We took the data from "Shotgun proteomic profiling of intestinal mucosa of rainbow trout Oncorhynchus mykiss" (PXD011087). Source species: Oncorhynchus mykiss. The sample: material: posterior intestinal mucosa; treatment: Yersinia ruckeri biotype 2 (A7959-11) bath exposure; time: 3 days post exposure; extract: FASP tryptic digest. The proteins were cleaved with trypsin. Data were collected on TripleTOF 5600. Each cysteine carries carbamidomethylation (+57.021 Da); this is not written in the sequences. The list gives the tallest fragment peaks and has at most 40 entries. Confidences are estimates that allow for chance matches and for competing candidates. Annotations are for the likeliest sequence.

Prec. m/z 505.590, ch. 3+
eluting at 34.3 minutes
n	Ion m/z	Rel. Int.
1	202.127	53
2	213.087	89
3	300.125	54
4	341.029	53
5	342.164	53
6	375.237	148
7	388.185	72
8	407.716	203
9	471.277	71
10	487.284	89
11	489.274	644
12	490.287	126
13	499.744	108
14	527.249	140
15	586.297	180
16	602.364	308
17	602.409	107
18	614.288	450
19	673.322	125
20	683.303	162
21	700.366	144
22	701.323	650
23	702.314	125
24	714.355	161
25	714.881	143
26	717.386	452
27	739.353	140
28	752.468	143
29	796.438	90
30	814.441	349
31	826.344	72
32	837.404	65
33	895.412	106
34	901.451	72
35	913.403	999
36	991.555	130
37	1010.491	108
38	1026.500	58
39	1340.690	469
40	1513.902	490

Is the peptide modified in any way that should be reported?
No modification to report.

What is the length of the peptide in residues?
14 residues long.

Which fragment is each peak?
375.237 → y3 +SLR
489.274 → y4 +N
602.364 → y5 +I
717.386 → y6 +D
814.441 → y7 +P
1340.690 → y12
714.355 → y13++ +S
614.288 → b6
701.323 → b7 +S
913.403 → b9 +PD
1026.500 → b10 +I
700.366 → y6-NH3
796.438 → y7-H2O
683.303 → b7-H2O
342.164 → b7-H2O++
586.297 → a6
673.322 → a7
213.087 → int PD
527.249 → int PDINS

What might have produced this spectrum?
SSGRPESPDINSLR (prob. 99%)

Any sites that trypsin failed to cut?
Missed cleavages: none.

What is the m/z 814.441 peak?
Assignment for m/z 814.441: y7, i.e. the last 7 residues (PDINSLR), charge 1+.